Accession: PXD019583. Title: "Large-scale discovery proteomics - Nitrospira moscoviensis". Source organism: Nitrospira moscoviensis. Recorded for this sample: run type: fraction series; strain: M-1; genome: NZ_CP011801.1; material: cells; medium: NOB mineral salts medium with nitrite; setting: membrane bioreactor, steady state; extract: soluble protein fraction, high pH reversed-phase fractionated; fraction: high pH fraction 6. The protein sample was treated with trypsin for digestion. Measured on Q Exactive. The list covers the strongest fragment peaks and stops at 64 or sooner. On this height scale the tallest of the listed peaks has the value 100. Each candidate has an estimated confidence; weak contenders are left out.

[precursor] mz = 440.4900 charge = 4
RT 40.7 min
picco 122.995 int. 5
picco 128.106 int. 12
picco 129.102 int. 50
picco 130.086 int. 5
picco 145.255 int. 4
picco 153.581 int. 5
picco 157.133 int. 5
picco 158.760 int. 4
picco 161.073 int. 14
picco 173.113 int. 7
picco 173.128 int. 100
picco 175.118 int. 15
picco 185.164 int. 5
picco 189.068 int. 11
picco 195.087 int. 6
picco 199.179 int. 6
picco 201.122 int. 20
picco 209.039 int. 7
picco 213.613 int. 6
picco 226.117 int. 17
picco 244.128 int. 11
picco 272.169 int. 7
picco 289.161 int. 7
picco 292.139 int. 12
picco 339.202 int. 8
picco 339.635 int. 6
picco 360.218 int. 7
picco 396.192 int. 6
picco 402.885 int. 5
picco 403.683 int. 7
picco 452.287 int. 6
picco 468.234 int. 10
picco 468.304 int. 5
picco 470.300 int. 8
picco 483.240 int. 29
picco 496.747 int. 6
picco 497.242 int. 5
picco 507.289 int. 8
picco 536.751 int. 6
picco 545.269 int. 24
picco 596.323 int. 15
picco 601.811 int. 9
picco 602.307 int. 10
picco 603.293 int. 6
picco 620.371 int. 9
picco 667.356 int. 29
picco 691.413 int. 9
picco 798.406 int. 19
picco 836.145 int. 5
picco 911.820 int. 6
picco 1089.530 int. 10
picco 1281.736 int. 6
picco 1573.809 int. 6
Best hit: TVLDKLPGHMAIGHNR, 0.99
Mods: none; Monoisotopic mass: 1757.9359 Da; Cleavages seen: 12 of 15; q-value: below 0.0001; Protein: Amidophosphoribosyltransferase (purF, A0A0K2GAX0); Position in protein: 73-88; Taxon: Nitrospira moscoviensis; Measured neutral mass: 1757.931 Da; Order taken from the database: T1-V2, L3-K5
Annotation:
picco 122.995 int. 5 [?]
picco 128.106 int. 12 [?]
picco 129.102 int. 50 [?]
picco 130.086 int. 5 [?]
picco 145.255 int. 4 [?]
picco 153.581 int. 5 [?]
picco 157.133 int. 5 [?]
picco 158.760 int. 4 [?]
picco 161.073 int. 14 [?]
picco 173.113 int. 7 [?]
picco 173.128 int. 100 [a2]
picco 175.118 int. 15 [y1]
picco 185.164 int. 5 [?]
picco 189.068 int. 11 [?]
picco 195.087 int. 6 [int(GH)]
picco 199.179 int. 6 [?]
picco 201.122 int. 20 [b2]
picco 209.039 int. 7 [?]
picco 213.613 int. 6 [y3++]
picco 226.117 int. 17 [?]
picco 244.128 int. 11 [int(DK)]
picco 272.169 int. 7 [?]
picco 289.161 int. 7 [y2]
picco 292.139 int. 12 [int(PGH)]
picco 339.202 int. 8 [?]
picco 339.635 int. 6 [?]
picco 360.218 int. 7 [?]
picco 396.192 int. 6 [?]
picco 402.885 int. 5 [?]
picco 403.683 int. 7 [?]
picco 452.287 int. 6 [?]
picco 468.234 int. 10 [y8++]
picco 468.304 int. 5 [?]
picco 470.300 int. 8 [?]
picco 483.240 int. 29 [y4]
picco 496.747 int. 6 [y9++]
picco 497.242 int. 5 [?]
picco 507.289 int. 8 [?]
picco 536.751 int. 6 [y10-NH3++]
picco 545.269 int. 24 [y10++]
picco 596.323 int. 15 [y5]
picco 601.811 int. 9 [y11++]
picco 602.307 int. 10 [?]
picco 603.293 int. 6 [?]
picco 620.371 int. 9 [?]
picco 667.356 int. 29 [y6]
picco 691.413 int. 9 [?]
picco 798.406 int. 19 [y7]
picco 836.145 int. 5 [?]
picco 911.820 int. 6 [?]
picco 1089.530 int. 10 [y10]
picco 1281.736 int. 6 [?]
picco 1573.809 int. 6 [?]